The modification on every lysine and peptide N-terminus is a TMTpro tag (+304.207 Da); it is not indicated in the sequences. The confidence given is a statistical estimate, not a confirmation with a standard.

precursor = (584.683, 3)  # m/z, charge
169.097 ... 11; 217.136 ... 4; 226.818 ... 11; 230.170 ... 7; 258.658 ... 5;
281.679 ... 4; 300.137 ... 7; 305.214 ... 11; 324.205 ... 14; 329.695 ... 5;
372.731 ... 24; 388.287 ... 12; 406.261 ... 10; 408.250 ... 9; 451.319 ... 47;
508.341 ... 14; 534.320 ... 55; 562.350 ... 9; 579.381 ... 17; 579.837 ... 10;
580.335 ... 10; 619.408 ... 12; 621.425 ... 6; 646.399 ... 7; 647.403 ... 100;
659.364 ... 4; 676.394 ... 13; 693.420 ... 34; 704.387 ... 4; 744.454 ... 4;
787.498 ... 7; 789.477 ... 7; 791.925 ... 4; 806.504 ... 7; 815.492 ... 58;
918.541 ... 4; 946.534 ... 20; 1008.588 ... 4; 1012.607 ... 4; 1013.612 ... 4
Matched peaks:
| m/z | ion |
|---|---|
| 451.319 | y1+ |
| 579.381 | y2+ |
| 693.420 | y3+ |
| 806.504 | y4+ |
| 1008.588 | y6+ |
| 406.261 | b1+ |
| 534.320 | b2+ |
| 647.403 | b3+ |
| 744.454 | b4+ |
| 815.492 | b5+ |
| 946.534 | b6+ |
| 562.350 | y2-NH3+ |
| 281.679 | y2-NH3++ |
| 676.394 | y3-NH3+ |
| 789.477 | y4-NH3+ |
| 619.408 | a3+ |
| 787.498 | a5+ |
| 918.541 | a6+ |
| 169.097 | internal PA |
| 300.137 | internal PAM |
| 305.214 | tag ion |
Candidate peptides:
- TQLPAMLNQK, near certain
Mods: only the fixed ones
Elemental formula: C65[13C]14H136N16[15N]4O21S
Intensity explained: 74%
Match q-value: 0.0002
Stretches of unproven order: none

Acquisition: The biological source of the sample is Bdellovibrio bacteriovorus HD100. Sample conditions: strain: HD100 and K-12 MG1655; material: cell pellet; genotype: wild type; medium: Ca/HEPES buffer. Digestion: trypsin. What were the spectra measured on? Orbitrap Fusion Lumos.